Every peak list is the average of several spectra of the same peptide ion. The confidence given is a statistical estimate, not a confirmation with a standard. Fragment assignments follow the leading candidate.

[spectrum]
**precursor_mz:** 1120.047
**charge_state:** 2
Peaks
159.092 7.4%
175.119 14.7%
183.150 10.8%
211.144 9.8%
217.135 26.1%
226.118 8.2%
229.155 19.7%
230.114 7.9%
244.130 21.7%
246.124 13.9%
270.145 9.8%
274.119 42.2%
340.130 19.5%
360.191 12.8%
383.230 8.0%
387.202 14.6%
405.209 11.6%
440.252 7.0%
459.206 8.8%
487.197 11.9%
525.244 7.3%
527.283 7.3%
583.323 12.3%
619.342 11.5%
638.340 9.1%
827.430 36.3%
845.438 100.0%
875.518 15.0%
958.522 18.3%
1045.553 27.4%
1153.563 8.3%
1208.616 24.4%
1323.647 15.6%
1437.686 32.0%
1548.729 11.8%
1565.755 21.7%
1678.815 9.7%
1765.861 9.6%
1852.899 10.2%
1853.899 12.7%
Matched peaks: 175.119 y1, 405.209 y3, 619.342 y5, 845.438 y7, 958.522 y8, 1045.553 y9, 1208.616 y10, 1323.647 y11, 1437.686 y12, 1565.755 y13, 1765.861 y15, 1852.899 y16, 274.119 b2, 387.202 b3, 827.430 y7-H2O, 1548.729 y13-NH3, 246.124 a2, 183.150 internal-LP-CO, 211.144 internal-LP, 159.092 immonium W, 1853.899 y16 iso1
Likeliest peptide: SWLSSLQNDYSLPETLTER (confident)
Cleavages seen: 13 of 18 | Order taken from the database: S1-W2, S5-L6, P13-E14, T15-L16, T17-E18

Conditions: The specimen is from Escherichia coli. MS/MS fragmentation: HCD.